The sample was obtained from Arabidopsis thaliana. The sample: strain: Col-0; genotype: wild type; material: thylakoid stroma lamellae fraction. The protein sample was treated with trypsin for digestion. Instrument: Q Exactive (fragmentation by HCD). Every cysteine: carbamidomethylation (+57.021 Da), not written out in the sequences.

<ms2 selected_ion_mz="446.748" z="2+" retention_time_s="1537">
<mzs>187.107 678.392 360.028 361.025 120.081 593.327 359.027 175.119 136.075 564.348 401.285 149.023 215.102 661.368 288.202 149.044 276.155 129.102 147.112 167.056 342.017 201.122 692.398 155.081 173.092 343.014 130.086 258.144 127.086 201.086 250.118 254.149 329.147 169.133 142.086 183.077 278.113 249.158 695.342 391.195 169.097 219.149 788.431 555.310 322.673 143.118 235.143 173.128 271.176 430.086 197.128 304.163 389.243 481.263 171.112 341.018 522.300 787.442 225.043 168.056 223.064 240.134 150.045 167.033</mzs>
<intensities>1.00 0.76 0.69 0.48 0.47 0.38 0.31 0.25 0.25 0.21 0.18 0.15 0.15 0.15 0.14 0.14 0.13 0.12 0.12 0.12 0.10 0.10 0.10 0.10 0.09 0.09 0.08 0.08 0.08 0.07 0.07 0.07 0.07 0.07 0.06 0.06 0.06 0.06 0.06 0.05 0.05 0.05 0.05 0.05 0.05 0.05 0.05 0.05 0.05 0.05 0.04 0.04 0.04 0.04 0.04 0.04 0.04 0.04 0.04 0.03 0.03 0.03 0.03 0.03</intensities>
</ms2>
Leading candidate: DVNYIIR
Estimated confidence: 98%
Alternative assignments: none
PTMs: none
Calculated monoisotopic mass: 891.4814 Da
Intensity explained: 37%
Bonds covered: 5 of 6
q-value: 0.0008
Peak assignments:
| m/z | ion |
|---|---|
| 136.075 | imm(Y) |
| 175.119 | y1 |
| 187.107 | a2 |
| 215.102 | b2 |
| 271.176 | y2-NH3 |
| 288.202 | y2 |
| 329.147 | b3 |
| 391.195 | internal-NYI |
| 401.285 | y3 |
| 564.348 | y4 |
| 661.368 | y5-NH3 |
| 678.392 | y5 |